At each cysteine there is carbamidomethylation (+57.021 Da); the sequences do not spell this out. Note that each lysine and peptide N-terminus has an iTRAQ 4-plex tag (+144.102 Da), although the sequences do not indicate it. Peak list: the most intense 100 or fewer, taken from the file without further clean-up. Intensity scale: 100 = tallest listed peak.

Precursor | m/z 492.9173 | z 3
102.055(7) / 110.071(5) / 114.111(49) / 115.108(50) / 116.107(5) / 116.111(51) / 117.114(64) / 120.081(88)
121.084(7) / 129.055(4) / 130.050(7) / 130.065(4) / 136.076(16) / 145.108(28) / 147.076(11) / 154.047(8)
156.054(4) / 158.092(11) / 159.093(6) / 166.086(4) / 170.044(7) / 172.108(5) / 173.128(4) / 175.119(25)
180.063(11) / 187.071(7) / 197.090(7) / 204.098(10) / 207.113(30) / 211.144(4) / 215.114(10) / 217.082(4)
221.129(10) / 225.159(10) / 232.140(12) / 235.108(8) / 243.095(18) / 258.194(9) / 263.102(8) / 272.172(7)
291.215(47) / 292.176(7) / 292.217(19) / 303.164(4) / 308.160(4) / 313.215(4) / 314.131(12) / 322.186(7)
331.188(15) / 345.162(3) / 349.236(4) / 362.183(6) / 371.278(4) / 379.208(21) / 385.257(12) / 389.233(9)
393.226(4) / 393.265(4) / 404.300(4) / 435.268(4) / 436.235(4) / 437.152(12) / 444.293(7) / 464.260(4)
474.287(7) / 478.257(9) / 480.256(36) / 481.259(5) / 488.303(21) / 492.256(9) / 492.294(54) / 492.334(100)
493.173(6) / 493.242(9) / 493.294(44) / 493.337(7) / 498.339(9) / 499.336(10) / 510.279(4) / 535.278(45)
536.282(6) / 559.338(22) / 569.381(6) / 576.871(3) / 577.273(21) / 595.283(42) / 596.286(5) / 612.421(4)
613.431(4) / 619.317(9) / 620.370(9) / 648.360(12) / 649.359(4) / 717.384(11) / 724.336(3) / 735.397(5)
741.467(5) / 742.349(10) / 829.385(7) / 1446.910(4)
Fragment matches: [(114.111, "reporter ion"), (115.108, "reporter ion"), (116.107, "reporter ion"), (116.111, "reporter ion"), (117.114, "reporter ion"), (120.081, "Imm-F"), (121.084, "Imm-F+i"), (145.108, "cleaved tag"), (158.092, "y1-NH3"), (159.093, "Imm-W"), (175.119, "y1"), (207.113, "internal-SF-CO"), (215.114, "y2-NH3"), (217.082, "internal-DT"), (232.140, "y2"), (235.108, "internal-SF"), (263.102, "internal-FD"), (331.188, "b1"), (362.183, "y3-NH3"), (379.208, "y3"), (478.257, "b2"), (480.256, "y4"), (481.259, "y4+i"), (535.278, "b3"), (536.282, "b3+i"), (577.273, "y5-H2O"), (595.283, "y5"), (596.286, "y5+i"), (620.370, "a4"), (648.360, "b4"), (649.359, "b4+i"), (717.384, "b5-H2O"), (724.336, "y6-H2O"), (735.397, "b5"), (742.349, "y6"), (829.385, "y7")]
Candidates: {"WFGISFDTFGR": "confident, 99%"}
Formula: C69[13C]3H97N16[15N]O17; Bonds covered: 10 of 10; Measured neutral mass: 1475.730 Da; Residues whose order the peaks leave open: none

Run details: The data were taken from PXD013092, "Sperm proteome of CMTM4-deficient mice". Taxon: Mus musculus. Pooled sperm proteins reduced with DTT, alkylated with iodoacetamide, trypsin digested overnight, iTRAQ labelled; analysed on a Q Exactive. Recorded for this sample: material: sperm; itraq mix: Cmtm4 knockout and wild type. Protein cleavage by trypsin. Tandem mass spectra were obtained on Q Exactive.